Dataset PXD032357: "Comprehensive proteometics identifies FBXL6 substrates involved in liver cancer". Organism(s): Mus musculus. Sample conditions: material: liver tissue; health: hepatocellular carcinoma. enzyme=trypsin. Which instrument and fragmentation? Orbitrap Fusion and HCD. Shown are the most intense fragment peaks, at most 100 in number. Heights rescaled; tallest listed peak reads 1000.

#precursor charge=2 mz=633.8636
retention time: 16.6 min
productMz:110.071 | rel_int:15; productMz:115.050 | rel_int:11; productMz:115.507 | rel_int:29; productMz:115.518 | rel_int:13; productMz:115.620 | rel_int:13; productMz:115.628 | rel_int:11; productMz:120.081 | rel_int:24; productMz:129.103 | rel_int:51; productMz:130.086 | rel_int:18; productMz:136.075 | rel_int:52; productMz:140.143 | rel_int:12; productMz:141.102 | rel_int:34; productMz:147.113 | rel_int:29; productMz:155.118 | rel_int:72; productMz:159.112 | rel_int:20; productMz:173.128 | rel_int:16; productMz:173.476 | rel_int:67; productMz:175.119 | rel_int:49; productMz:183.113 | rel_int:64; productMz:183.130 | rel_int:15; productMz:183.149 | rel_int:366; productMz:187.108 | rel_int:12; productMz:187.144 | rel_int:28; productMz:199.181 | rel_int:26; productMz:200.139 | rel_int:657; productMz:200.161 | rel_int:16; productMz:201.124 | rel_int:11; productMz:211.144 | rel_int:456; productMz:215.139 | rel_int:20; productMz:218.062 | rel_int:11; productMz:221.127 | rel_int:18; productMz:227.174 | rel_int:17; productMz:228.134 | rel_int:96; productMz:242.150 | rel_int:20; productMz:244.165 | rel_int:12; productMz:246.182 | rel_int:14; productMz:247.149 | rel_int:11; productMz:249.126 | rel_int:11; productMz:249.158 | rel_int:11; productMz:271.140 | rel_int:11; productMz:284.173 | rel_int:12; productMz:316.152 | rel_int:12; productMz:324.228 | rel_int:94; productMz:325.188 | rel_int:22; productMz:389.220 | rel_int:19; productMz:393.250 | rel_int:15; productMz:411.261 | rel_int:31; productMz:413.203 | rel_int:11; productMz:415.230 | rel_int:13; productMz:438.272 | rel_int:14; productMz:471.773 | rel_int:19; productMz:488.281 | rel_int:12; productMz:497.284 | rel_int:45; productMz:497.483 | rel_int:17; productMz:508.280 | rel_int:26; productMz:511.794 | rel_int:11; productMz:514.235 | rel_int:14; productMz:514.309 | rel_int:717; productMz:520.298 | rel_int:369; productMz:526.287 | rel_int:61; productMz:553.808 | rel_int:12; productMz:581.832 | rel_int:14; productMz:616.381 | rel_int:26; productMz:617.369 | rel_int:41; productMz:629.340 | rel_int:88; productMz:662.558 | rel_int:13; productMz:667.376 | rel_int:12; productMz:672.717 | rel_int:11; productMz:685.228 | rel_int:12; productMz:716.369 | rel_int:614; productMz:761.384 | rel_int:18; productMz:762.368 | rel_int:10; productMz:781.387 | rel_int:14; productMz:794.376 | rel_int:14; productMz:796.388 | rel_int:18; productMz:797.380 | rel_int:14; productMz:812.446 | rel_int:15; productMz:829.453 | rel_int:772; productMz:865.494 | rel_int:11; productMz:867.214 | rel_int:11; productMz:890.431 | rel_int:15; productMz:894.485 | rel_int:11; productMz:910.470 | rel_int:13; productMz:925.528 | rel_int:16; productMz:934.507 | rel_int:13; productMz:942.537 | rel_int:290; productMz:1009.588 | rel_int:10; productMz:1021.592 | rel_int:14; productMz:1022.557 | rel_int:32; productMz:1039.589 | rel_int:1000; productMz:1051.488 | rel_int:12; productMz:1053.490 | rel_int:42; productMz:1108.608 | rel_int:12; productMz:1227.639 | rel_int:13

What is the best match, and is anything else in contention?
NIPLISDPK[+114.0429]R (99%)

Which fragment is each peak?
y8 (1039.59), y6 (829.45), y3 (514.31), a2 (200.14), y5 (716.37), int(IP) (211.14), y8++ (520.30), int(IP-CO) (183.15), y7 (942.54), b2 (228.13), int(IPL) (324.23), y4 (629.34), int(IS-H2O) (183.11), int(PLISD) (526.29), y1 (175.12), y3-NH3 (497.28), y8-NH3 (1022.56), int(PLIS) (411.26), int(LI-CO) (199.18), b3 (325.19), y7++ (471.77), int(LI) (227.17), int(IS-CO) (173.13), b4 (438.27), y6++ (415.23), int(ISD) (316.15), int(ISDP) (413.20), int(IS) (201.12)

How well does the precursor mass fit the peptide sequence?
With a calculated m/z of 633.8619, the error comes to +2.7 ppm.

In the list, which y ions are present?
y1, y3, y4, y5, y6, y7 and y8.

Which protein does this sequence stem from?
Peroxiredoxin-1 (Prdx1, P35700), residues 101 to 110.

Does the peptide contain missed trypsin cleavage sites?
Count: 0.